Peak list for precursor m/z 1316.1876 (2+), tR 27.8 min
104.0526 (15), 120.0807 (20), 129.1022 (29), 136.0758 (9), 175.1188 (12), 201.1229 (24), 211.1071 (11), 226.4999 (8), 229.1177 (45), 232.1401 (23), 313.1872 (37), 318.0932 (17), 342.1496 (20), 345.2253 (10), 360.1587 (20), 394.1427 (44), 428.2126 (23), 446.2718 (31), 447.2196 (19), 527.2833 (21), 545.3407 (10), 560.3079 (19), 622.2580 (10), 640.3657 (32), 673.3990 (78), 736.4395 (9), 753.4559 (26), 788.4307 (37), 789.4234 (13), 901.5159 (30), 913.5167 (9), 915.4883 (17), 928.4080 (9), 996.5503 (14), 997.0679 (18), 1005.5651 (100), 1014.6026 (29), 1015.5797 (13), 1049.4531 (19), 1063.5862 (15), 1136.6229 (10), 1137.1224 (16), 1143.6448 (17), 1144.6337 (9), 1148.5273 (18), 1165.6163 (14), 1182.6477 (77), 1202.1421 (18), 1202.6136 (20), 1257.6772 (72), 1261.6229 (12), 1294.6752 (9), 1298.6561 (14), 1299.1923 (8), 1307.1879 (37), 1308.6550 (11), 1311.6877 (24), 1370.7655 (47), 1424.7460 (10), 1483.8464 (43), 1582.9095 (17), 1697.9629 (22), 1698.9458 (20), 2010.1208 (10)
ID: EVMFDPSKDVLINELLDQVTLGR, 99%
Monoisotopic mass: 2630.3626 Da | Matched intensity: 72% | Backbone bonds with an ion: 19 of 22 | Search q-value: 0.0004 | Organism: Saccharomyces cerevisiae | Measured neutral mass: 2630.361 Da | Residues the ladder does not order: E1-V2, F4-D5, P6-S7
Assignments: 175.1188 = y1+ +R, 232.1401 = y2+ +G, 345.2253 = y3+ +L, 446.2718 = y4+ +T, 545.3407 = y5+ +V, 673.3990 = y6+ +Q, 788.4307 = y7+ +D, 901.5159 = y8+ +L, 1014.6026 = y9+ +L, 1143.6448 = y10+ +E, 1257.6772 = y11+ +N, 1370.7655 = y12+ +I, 1483.8464 = y13+ +L, 1582.9095 = y14+ +V, 1697.9629 = y15+ +D, 913.5167 = y16++ +K, 2010.1208 = y18+ +PS, 1005.5651 = y18++, 1136.6229 = y20++ +FD, 1202.1421 = y21++ +M, 229.1177 = b2+ +EV, 360.1587 = b3+ +M, 622.2580 = b5+ +FD, 1049.4531 = b9+, 1148.5273 = b10+ +V, 1261.6229 = b11+ +L, 996.5503 = y18-H2O++, 997.0679 = y18-NH3++, 211.1071 = b2-H2O+, 342.1496 = b3-H2O+, 201.1229 = a2+, 1307.1879 = precursor-H2O++, 313.1872 = int(PSK), 394.1427 = int(MFD), 428.2126 = int(DPSK), 527.2833 = int(PSKDV), 640.3657 = int(PSKDVL), 104.0526 = immonium M, 120.0807 = immonium F, 1137.1224 = y20++ 13C

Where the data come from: Material from Saccharomyces cerevisiae was analysed. Conditions of this sample: strain: W303 background; material: cell extract immunoprecipitate; time: mid S-phase; extract: IgG immunoprecipitation, gel lane cut into 40 slices. Protein digestion was performed with trypsin. The measurements were made on Orbitrap Exploris 480.